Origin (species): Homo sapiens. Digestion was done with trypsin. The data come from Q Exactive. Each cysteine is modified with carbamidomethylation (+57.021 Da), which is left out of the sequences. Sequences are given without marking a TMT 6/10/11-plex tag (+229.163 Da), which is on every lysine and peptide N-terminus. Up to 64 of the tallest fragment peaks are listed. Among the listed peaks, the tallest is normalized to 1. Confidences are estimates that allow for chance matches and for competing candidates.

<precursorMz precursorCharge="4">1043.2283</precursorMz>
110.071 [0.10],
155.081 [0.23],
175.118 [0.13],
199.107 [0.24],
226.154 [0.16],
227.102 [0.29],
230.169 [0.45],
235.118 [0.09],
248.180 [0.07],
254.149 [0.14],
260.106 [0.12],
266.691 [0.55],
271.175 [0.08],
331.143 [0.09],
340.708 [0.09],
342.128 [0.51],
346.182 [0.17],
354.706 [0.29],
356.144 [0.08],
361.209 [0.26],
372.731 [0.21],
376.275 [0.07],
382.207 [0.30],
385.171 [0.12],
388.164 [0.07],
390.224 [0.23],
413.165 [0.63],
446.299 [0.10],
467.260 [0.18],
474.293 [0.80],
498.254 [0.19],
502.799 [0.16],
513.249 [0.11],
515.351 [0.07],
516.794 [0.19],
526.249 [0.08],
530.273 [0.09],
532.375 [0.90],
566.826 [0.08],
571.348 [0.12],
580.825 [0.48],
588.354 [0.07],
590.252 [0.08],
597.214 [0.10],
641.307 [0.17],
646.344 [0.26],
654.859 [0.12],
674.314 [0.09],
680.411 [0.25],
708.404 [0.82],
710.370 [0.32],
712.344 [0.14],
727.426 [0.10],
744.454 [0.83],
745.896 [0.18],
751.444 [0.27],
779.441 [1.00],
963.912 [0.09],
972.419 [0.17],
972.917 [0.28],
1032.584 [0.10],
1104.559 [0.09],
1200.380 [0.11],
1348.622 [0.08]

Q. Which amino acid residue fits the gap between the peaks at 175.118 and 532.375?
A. Observed difference: 357.257. Matching residue: lysine (K) with a TMT 6/10/11-plex tag. Residue mass: 357.258.

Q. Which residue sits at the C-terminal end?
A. The residue is arginine (R).

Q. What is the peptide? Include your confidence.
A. MLPHAPGVQMQAIPEDAIPEES[+79.9663]GDEDEDDPDKR (99%)

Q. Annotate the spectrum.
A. b5 at 779.441, y2 at 532.375, y4 at 744.454, b4 at 708.404, b2 at 474.293, internal PEDA at 413.165, y2^2 at 266.691, internal PED at 342.128, b9^2 at 580.825, cleaved tag at 230.169, b11^2 at 710.370, internal PGVQ at 382.207, internal PE at 227.102, b4^2 at 354.706, y15-H3PO4^2+i at 972.917, a5 at 751.444, b10^2 at 646.344, b1 at 361.209, a4 at 680.411, internal PE-CO at 199.107, b5^2 at 390.224, internal PG at 155.081, y4^2 at 372.731, b8^2 at 516.794, b12^2 at 745.896, b7^2 at 467.260, y15-H3PO4^2 at 972.419, internal PGVQMQ at 641.307, internal PGV at 254.149, y1 at 175.118, b3 at 571.348, internal QM at 260.106, internal PGVQM at 513.249, b8 at 1032.584, y4-NH3 at 727.426, Imm-H at 110.071, a2 at 446.299, internal PH at 235.118, y9^2 at 674.314, internal MQA at 331.143, internal PEE at 356.144, internal PEDAI at 526.249, y2-NH3 at 515.351, internal QMQ at 388.164

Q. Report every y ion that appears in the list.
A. y1, y2, y4 and y9.

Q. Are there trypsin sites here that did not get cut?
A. Yes, 1; the enzyme did not cut after K32.

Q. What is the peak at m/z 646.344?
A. What appears at m/z 646.344 is b10^2, namely the first 10 residues (MLPHAPGVQM), charge 2+.

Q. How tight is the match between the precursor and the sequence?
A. Referenced to the computed m/z of 1043.2326, the error is -4.1 ppm.